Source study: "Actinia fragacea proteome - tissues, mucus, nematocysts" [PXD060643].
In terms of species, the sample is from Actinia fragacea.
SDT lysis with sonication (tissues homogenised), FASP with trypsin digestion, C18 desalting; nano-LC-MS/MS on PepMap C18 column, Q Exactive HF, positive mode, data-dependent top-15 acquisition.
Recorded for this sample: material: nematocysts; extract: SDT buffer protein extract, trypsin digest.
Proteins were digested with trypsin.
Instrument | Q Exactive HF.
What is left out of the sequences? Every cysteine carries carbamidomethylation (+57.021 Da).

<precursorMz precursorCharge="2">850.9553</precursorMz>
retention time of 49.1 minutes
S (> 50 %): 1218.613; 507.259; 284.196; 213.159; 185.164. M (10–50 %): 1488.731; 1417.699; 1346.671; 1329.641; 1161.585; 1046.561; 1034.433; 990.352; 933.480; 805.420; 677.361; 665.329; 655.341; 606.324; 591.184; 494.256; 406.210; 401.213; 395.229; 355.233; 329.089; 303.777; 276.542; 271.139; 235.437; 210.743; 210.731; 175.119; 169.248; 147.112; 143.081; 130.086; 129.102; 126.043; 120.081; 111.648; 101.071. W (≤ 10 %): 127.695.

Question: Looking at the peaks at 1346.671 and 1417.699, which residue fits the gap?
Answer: Subtraction gives 71.028, which matches the residue mass of alanine (A) (71.037).

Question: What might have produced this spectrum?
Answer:
1. VLAAQGDLQQAVTCVK (prob. 99%)

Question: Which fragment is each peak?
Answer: 101.071 imm Q, 129.102 y1-H2O, 130.086 y1-NH3, 143.081 internal AA, 147.112 y1, 185.164 a2, 213.159 b2, 271.139 internal AAQ, 284.196 b3, 355.233 b4, 406.210 y3, 507.259 y4, 606.324 y5, 655.341 b7, 665.329 y12-NH3²⁺, 677.361 y6, 805.420 y7, 933.480 y8, 1046.561 y9, 1161.585 y10, 1218.613 y11, 1329.641 y12-NH3, 1346.671 y12, 1417.699 y13, 1488.731 y14

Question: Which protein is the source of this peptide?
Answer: peptidylprolyl isomerase (LOC116293357, A0A6P8HVF2, Actinia tenebrosa), residues 491 to 506.